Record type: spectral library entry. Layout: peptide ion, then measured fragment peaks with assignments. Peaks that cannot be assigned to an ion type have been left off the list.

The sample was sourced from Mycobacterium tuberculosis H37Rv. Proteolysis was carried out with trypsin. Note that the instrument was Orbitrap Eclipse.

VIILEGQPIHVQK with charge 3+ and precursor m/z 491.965
[110.071] 554 "H immonium"
[129.102] 326 "y1-H2O"
[130.086] 202 "y1-NH3"
[147.113] 314 "y1"
[185.165] 1000 "a2"
[213.160] 400 "b2"
[511.301] 298 "y4"
[721.437] 785 "y6"
[906.518] 262 "y8"
[1035.563] 231 "y9"
ID confidence: very strong

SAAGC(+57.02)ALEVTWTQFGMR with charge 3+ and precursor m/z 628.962
[120.081] 325 "F immonium"
[131.081] 302 "a2"
[159.076] 234 "b2"
[159.091] 558 "W immonium"
[175.118] 421 "y1"
[363.180] 274 "y3"
[510.251] 461 "y4"
[638.310] 510 "y5"
[739.355] 1000 "y6"
[760.332] 203 "b8"
[925.435] 661 "y7"
[1026.484] 449 "y8"
ID confidence: very strong